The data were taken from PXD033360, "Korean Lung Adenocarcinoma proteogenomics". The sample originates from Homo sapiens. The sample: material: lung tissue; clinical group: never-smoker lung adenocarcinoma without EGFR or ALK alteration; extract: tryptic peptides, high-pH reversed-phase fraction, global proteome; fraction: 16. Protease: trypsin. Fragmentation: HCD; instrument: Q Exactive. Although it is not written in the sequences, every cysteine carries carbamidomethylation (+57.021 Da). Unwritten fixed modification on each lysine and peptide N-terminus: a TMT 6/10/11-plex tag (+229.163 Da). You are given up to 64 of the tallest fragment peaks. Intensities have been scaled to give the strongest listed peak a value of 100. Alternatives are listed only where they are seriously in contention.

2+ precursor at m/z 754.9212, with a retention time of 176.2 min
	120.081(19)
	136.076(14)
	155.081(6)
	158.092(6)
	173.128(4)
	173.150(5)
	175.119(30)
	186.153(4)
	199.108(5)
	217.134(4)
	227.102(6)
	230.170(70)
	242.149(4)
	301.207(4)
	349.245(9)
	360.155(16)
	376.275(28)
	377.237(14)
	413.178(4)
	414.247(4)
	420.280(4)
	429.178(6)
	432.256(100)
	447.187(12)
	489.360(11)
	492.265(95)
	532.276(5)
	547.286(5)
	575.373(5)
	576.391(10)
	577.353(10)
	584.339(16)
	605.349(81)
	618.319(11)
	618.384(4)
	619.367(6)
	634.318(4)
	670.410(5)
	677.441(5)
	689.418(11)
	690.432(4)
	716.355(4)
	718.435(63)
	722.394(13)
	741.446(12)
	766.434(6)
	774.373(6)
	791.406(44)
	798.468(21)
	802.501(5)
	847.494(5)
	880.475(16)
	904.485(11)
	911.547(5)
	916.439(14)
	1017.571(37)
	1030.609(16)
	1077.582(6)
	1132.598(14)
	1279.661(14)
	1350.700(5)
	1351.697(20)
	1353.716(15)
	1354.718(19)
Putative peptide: FDLIPFDSLGR, 99%
Mods: only the fixed ones | Bond coverage: 7 of 10 | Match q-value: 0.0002 | Species: Homo sapiens | Residues whose order the peaks leave open: P5-F6, S8-G10
Peak assignments: 120.081 [Imm-F]; 158.092 [y1-NH3]; 175.119 [y1]; 230.170 [intact tag]; 349.245 [a1]; 360.155 [internal PFD]; 377.237 [b1]; 414.247 [y4-H2O]; 432.256 [y4]; 447.187 [internal PFDS]; 492.265 [b2]; 547.286 [y5]; 577.353 [a3]; 605.349 [b3]; 718.435 [b4]; 774.373 [y7-NH3]; 791.406 [y7]; 904.485 [y8]; 1017.571 [y9]; 1077.582 [b7]; 1132.598 [y10]